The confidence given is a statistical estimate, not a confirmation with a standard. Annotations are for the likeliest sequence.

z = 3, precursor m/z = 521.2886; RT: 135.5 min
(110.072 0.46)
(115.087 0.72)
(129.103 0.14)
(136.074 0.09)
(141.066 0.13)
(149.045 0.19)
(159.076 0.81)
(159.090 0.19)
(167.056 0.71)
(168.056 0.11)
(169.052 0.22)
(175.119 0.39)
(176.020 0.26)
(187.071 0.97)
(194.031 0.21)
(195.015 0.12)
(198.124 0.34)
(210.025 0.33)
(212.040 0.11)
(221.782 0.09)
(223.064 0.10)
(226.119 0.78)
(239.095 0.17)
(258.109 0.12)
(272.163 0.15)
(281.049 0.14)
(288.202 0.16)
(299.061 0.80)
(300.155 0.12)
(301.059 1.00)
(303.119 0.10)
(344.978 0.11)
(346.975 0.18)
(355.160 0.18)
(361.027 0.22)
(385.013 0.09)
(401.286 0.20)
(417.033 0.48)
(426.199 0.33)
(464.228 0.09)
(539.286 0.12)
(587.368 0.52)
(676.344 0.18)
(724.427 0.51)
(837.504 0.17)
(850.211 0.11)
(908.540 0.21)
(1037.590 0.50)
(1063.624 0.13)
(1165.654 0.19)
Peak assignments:
175.119  y1 +R
288.202  y2 +L
401.286  y3 +L
587.368  y4 +W
724.427  y5 +H
837.504  y6 +L
908.540  y7 +A
1037.590  y8 +E
1165.654  y9 +Q
187.071  b2 +DA
300.155  b3 +I
159.076  a2
272.163  a3
355.160  int PQE
426.199  int PQEA
539.286  int PQEAL
676.344  int PQEALH
110.072  imm H
159.090  imm W
Suggested sequence: DAIPQEALHWLLR
ID confidence: almost certain
Chemical formula: C72H112N20O19
Precursor error: +1.7 ppm
Explained intensity: 43%
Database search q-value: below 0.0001
Protein: Uncharacterized protein (LtaPh_2409100, A0A640KI98)
Location: 152-164
Organism: Leishmania tarentolae
Observed mass: 1560.844 Da

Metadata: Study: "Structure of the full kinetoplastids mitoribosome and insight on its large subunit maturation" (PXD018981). The study's record names Leishmania tarentolae and Trypanosoma cruzi cruzi. Peptides were generated by digestion with trypsin. Instrument = Q Exactive; fragmentation = HCD.